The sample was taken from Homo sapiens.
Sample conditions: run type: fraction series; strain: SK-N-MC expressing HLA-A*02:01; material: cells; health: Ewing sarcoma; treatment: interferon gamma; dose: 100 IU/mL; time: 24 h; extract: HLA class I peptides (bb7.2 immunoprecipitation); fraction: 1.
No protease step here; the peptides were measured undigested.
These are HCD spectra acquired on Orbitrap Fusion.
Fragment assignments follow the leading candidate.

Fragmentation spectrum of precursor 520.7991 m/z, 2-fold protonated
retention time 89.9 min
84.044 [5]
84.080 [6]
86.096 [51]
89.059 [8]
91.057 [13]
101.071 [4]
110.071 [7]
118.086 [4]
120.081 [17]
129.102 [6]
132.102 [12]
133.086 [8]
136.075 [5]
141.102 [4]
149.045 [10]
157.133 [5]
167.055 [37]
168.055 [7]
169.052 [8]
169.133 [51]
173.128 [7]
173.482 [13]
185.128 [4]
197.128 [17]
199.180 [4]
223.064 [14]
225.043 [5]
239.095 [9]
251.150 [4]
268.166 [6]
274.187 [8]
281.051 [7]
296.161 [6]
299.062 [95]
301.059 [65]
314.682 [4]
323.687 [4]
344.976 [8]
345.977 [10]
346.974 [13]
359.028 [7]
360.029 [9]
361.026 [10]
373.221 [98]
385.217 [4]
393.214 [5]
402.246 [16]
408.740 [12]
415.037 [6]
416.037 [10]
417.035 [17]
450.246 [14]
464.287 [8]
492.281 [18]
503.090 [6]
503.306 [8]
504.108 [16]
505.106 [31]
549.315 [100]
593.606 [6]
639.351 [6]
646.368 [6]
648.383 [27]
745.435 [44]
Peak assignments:
- a1, 84.044
- imm L/I, 86.096
- imm Q, 101.071
- y1, 118.086
- imm F, 120.081
- int(LA-28), 157.133
- int(LA), 185.128
- a2, 197.128
- a3, 268.166
- y2, 274.187
- b3, 296.161
- y6^2, 373.221
- y3-17, 385.217
- b4, 393.214
- y3, 402.246
- y7^2, 408.740
- a5, 464.287
- b5, 492.281
- y4, 549.315
- b6, 639.351
- y5, 648.383
- y6, 745.435
Interpretation: [Gln->pyro-Glu]-QLAPVFQRV
Confidence: secure, 99%
Modifications: cyclisation to pyroglutamate on the N-terminus; Chemical formula: C49H77N13O12; Precursor mass error: +2.1 ppm; Bond coverage: 7 of 8; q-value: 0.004; Taxon: Homo sapiens; Measured neutral mass: 1039.584 Da; Residues the ladder does not order: Q1-L2